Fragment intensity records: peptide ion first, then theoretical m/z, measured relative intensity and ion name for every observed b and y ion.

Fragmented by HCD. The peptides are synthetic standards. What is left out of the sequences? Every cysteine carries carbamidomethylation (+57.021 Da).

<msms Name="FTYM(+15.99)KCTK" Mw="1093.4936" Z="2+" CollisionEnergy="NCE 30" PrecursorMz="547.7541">
<MZ>147.113 248.160 249.123 342.164 408.191 412.187 423.696 474.220 536.286 559.222 683.321 846.385 947.432</MZ>
<relInt>54 17 74 7 50 7 86 95 56 6 46 100 32</relInt>
<assignment>"y1" "y2" "b2" "y5^2+" "y3" "b3" "y6^2+" "y7^2+" "y4" "b4" "y5" "y6" "y7"</assignment>
</msms>

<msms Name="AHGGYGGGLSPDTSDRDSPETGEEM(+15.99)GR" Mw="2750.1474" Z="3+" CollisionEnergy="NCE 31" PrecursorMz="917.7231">
<MZ>175.119 209.103 232.140 266.125 323.146 379.176 486.210 508.218 511.216 543.231 600.253 657.274 690.296 694.282 770.358 791.326 795.330 822.356 841.850 857.390 865.872 899.363 947.890 978.920 991.406 1021.425 1047.948 1069.470 1076.458 1104.969 1108.458 1133.480 1215.011 1243.522 1272.033 1372.576 1379.586</MZ>
<relInt>3 100 2 19 12 3 16 2 1 6 3 4 10 2 5 1 3 3 19 6 2 1 11 2 9 3 2 4 4 7 7 19 7 8 45 1 2</relInt>
<assignment>"y1" "b2" "y2" "b3" "b4" "y3" "b5" "y4" "y9^2+" "b6" "b7" "b8" "y12^2+" "y6" "b9" "y14^2+" "y7" "b17^2+" "y15^2+" "b10" "b18^2+" "y16^2+" "y17^2+" "b20^2+" "y18^2+" "y9" "y19^2+" "b12" "y20^2+" "y21^2+" "y10" "y22^2+" "y23^2+" "y24^2+" "y25^2+" "b15" "y12"</assignment>
</msms>

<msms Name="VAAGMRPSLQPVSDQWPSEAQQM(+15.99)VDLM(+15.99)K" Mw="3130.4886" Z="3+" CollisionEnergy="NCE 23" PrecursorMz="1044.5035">
<MZ>147.113 171.113 242.150 294.148 407.232 506.274 512.744 522.259 554.800 586.313 604.334 621.328 647.850 656.300 704.826 768.363 769.393 770.398 797.866 862.433 883.482 896.422 910.959 1011.540 1024.480 1060.985 1095.517 1207.662 1224.560 1294.694 1311.592 1408.645 1537.779 1594.724 1723.858</MZ>
<relInt>9 6 4 16 17 12 6 29 12 25 14 10 7 3 84 16 21 31 25 58 17 12 3 100 24 6 20 25 9 6 8 100 23 6 24</relInt>
<assignment>"y1" "b2" "b3" "y2" "y3" "b10^2+" "y8^2+" "y4" "b11^2+" "b6" "b12^2+" "y5" "b13^2+" "y11^2+" "y12^2+" "y6" "b15^2+" "b8" "y13^2+" "b16^2+" "b9" "y7" "b17^2+" "b10" "y8" "y18^2+" "y9" "b12" "y10" "b13" "y11" "y12" "b15" "y13" "b16"</assignment>
</msms>